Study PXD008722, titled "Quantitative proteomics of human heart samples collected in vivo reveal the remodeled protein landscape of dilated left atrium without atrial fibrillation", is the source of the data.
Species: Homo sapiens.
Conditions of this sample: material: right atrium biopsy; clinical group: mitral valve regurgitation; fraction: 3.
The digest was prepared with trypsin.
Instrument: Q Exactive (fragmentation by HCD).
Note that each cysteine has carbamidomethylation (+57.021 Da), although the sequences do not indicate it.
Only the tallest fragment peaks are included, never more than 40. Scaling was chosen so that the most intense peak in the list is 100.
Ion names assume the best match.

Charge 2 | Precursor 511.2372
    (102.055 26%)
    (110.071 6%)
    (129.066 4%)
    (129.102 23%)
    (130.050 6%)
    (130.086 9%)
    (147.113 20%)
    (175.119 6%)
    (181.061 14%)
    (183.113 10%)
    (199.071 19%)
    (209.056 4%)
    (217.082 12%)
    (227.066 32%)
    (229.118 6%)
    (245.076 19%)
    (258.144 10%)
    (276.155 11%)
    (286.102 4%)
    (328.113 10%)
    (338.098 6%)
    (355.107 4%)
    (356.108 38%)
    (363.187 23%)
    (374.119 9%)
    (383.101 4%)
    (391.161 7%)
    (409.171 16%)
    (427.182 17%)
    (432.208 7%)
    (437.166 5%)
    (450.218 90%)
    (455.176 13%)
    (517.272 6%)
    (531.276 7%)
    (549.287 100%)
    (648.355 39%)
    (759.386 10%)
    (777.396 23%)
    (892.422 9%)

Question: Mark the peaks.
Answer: 147.11 [y1 +K]; 276.16 [y2 +E]; 363.19 [y3 +S]; 450.22 [y4 +S]; 549.29 [y5 +V]; 648.36 [y6 +V]; 777.40 [y7 +E]; 892.42 [y8 +D]; 245.08 [b2 +ED]; 374.12 [b3 +E]; 129.10 [y1-H2O]; 130.09 [y1-NH3]; 258.14 [y2-H2O]; 432.21 [y4-H2O]; 531.28 [y5-H2O]; 759.39 [y7-H2O]; 227.07 [b2-H2O]; 356.11 [b3-H2O]; 455.18 [b4-H2O]; 102.06 [a1]; 217.08 [a2]; 229.12 [int EV]

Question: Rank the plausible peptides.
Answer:
#1 EDEVVSSEK - near certain, 99%

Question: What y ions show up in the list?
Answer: y1, y2, y3, y4, y5, y6, y7 and y8.

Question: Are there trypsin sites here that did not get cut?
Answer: Missed cleavages: none.

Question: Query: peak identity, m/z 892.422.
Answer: That's y8 at m/z 892.422, in other words the last 8 residues (DEVVSSEK), charge 1+.